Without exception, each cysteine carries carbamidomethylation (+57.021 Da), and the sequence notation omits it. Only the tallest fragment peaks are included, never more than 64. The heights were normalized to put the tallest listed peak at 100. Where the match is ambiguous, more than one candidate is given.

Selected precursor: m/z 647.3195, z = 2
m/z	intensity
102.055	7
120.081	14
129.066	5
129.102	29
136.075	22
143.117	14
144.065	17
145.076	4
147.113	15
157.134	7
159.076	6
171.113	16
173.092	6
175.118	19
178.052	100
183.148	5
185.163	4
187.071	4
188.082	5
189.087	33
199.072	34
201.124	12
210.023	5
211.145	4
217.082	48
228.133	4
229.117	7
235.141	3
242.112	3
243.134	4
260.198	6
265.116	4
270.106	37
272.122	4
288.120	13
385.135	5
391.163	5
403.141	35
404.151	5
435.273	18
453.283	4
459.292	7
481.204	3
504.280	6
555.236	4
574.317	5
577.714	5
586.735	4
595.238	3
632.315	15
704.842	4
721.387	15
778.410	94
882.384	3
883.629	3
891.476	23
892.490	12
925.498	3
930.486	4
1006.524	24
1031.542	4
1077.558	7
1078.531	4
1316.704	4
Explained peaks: 120.08 = imm(F); 129.10 = y1-18; 143.12 = int(IG-28); 147.11 = y1; 159.08 = int(AD-28); 171.11 = int(IG); 173.09 = int(TA); 187.07 = int(AD); 189.09 = a2; 199.07 = b2-18; 201.12 = int(DI-28); 217.08 = b2; 229.12 = int(DI); 260.20 = y2; 270.11 = b3-18; 288.12 = b3; 385.14 = b4-18; 391.16 = int(GFDA); 403.14 = b4; 459.29 = y4; 555.24 = b6-18; 574.32 = y5; 721.39 = y6; 778.41 = y7; 1006.52 = y9; 1077.56 = y10
Match: DTADIGFDAQLK, probability 99%
PTMs: none; Molecular formula: C56H88N14O21; Theoretical neutral mass: 1292.6248 Da; Precursor mass error: -0.3 ppm; Intensity explained: 58%; Bonds covered: 9 of 11; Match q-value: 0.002; Protein's organism: Bacillus subtilis; Observed mass: 1292.624 Da; Cleavage: one end was not made by the enzyme

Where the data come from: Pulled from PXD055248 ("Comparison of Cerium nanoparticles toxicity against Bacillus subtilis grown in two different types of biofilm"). Derived from Bacillus subtilis. The study compares the proteome of Bacillus subtilis grown in two biofilm modes, pellicle biofilm and swarming, and the bacterial response to cerium oxide and SiO2 nanoparticles at high and low concentrations in each mode. Shotgun proteomics was used to find differences linked to growth mode, such as sporulation, and to nanoparticle exposure, such as iron homeostasis. Experimental condition: strain: NCIB3610. Digestion: trypsin. Data acquired on Q Exactive.